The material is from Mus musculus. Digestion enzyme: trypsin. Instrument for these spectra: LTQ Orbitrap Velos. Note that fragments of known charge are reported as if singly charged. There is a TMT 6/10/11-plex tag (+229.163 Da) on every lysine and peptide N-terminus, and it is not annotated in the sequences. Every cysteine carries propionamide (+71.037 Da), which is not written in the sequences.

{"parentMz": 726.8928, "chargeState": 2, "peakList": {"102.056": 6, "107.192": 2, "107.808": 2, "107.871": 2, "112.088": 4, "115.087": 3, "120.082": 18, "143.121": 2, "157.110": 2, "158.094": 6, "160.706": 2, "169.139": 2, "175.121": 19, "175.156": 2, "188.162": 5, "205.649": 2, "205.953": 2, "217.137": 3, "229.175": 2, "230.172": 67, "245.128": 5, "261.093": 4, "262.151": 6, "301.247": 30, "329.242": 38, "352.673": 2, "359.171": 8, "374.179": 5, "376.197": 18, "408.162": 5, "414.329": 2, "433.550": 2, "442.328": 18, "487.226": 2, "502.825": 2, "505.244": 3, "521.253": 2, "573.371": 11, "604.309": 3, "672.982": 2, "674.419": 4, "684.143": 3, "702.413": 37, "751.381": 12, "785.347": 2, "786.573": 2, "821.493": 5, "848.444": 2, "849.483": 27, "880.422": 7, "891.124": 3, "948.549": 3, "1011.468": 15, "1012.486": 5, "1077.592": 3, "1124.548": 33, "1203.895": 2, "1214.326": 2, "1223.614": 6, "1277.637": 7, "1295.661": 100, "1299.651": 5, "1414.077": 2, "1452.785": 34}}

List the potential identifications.
VLMEFVENSR, 99%

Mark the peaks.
{"230.172": "intact tag", "329.242": "b(1)", "702.413": "b(4)", "1452.785": "p", "1124.548": "y(9)", "301.247": "a(1)", "849.483": "b(5)", "175.121": "y(1)", "442.328": "b(2)", "376.197": "y(3)", "120.082": "imm F", "1011.468": "y(8)", "751.381": "y(6)", "573.371": "b(3)", "359.171": "y(3)-NH3", "880.422": "y(7)", "158.094": "y(1)-NH3", "102.056": "imm E", "262.151": "y(2)", "374.179": "LME internal", "245.128": "y(2)-NH3", "408.162": "MEF internal", "261.093": "ME internal", "674.419": "a(4)", "112.088": "imm R-NH3", "948.549": "b(6)", "604.309": "y(5)", "505.244": "y(4)", "1077.592": "b(7)", "487.226": "y(4)-H2O", "157.110": "y(1)-H2O", "414.329": "a(2)"}

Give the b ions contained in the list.
b1, b2, b3, b4, b5, b6 and b7.

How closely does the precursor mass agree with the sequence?
The calculated m/z equals 726.8895; accordingly, the error equals +4.5 ppm.

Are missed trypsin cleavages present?
There are none.